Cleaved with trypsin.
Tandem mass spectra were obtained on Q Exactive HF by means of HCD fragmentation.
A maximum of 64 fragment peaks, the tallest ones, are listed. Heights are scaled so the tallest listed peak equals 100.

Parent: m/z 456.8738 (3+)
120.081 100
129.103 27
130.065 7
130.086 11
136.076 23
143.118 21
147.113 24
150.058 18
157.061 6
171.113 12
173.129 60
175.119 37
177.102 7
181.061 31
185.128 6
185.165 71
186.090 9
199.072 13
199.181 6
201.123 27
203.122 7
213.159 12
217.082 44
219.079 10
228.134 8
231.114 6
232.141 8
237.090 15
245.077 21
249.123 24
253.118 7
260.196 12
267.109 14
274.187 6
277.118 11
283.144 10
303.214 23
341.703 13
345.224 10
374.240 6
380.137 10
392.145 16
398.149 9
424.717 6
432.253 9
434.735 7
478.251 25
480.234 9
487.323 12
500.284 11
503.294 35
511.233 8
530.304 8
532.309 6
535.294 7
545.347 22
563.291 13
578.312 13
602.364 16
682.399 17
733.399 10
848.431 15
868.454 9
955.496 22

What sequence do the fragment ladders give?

Neutral precursor mass: 1367.600 Da, from m/z 456.8738 at charge 3+.

Series: y; read from: C-terminus; start: water plus a proton (19.018):
y1 175.119: +156.101 = R
y2 303.214: +128.095 = K
y3 432.253: +129.039 = E
y4 503.294: +71.041 = A
y5 602.364: +99.070 = V
y6 733.399: +131.035 = M
y7 848.431: +115.032 = D
MH+ minus the last y ion: 520.18 = a gap, not read here

Start at 1.007 (a proton) and follow the b series from the N-terminus:
b2 245.077: +244.070 = possibly D + E, or M(+15.99) + P (order not shown)
b3 392.145: +147.068 = F

Given the precursor mass, the b ion at 392.145 and the y ion at 848.431 break bonds that are 129.04 apart: E

These singly charged ions give only part of the sequence: [244.070 Da]FEDMVAEKR.

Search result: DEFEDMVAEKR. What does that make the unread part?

DE accounts for the 244.070 gap (calc. 244.070).
The peptide's calculated mass is 1367.603 Da.

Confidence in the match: secure
Fragment matches: y1 (175.119), y2 (303.214), y3 (432.253), y4 (503.294), y5 (602.364), y6 (733.399), y7 (848.431), y7^2+ (424.717), b2 (245.077), b3 (392.145), y8-H2O^2+ (480.234), a2 (217.082), Imm-F (120.081)